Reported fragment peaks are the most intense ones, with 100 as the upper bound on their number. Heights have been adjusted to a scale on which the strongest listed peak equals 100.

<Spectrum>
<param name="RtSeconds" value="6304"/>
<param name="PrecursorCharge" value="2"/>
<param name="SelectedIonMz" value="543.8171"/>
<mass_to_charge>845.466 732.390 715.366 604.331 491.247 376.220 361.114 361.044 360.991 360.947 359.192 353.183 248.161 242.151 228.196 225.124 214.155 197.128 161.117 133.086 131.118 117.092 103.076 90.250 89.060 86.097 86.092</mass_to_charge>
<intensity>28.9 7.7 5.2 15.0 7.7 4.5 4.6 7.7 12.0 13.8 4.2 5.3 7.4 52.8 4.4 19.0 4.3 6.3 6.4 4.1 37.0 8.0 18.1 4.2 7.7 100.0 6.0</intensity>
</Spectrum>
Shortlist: {"LQLQLDQTK": "firm"}
Mods: none
Cleavages seen: 6 of 8
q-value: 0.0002
Protein: PH domain-containing protein DDB_G0275795 (DDB_G0275795, Q1ZXL0)
Species: Dictyostelium discoideum
Labelled peaks: 248.161 (y2) | 376.220 (y3) | 491.247 (y4) | 604.331 (y5) | 732.390 (y6) | 242.151 (b2) | 359.192 (y3-NH3) | 715.366 (y6-NH3) | 225.124 (b2-NH3) | 214.155 (a2) | 86.097 (immonium L/I)

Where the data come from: In terms of species, the sample is from Dictyostelium discoideum. The digesting enzyme was trypsin. MS2 spectra: HCD, acquired on Q Exactive.